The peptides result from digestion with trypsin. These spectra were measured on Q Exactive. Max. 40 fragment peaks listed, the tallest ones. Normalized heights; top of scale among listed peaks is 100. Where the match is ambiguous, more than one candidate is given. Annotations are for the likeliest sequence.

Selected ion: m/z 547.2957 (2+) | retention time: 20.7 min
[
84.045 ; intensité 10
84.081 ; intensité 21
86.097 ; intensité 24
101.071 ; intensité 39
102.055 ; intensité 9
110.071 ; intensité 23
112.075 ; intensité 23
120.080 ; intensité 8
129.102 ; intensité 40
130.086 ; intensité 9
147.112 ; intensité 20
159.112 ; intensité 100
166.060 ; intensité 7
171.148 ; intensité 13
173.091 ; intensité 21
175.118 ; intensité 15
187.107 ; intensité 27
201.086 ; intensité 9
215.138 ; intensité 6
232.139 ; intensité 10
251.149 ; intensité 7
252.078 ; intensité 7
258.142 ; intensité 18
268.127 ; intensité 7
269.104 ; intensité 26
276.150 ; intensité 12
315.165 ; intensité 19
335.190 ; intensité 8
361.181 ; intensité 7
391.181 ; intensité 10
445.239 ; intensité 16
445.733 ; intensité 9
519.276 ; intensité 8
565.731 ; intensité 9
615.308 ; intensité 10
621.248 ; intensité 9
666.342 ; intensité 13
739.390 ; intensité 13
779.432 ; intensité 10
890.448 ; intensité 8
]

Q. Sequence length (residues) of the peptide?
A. The peptide is 9 residues long.

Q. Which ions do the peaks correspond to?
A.
159.112,a2+
129.102,y1-H2O+
101.071,immonium Q
187.107,b2+
86.097,immonium L/I
84.081,immonium K-NH3
147.112,y1+
315.165,b3+
258.142,y2-H2O+
445.239,y7-H2O++
666.342,y5+
779.432,y6+
391.181,y3+
84.045,immonium E-H2O
130.086,y1-NH3+
445.733,y7-NH3++
102.055,immonium E
890.448,y7-NH3+
120.080,immonium F
519.276,y4+

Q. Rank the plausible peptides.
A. SVQIFKDEK, probability 99%

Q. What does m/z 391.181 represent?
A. Peak m/z 391.181 -> y3+: the last 3 residues (DEK), charge 1+.

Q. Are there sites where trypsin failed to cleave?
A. The missed-cleavage count is 1, with no cut after K6.

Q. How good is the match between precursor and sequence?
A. m/z calculated: 547.2980. Resulting error: -4.3 ppm.

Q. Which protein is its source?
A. HlyC/CorC family transporter (NITMOv2_2300, A0A0K2GCM9), residues 404 to 412.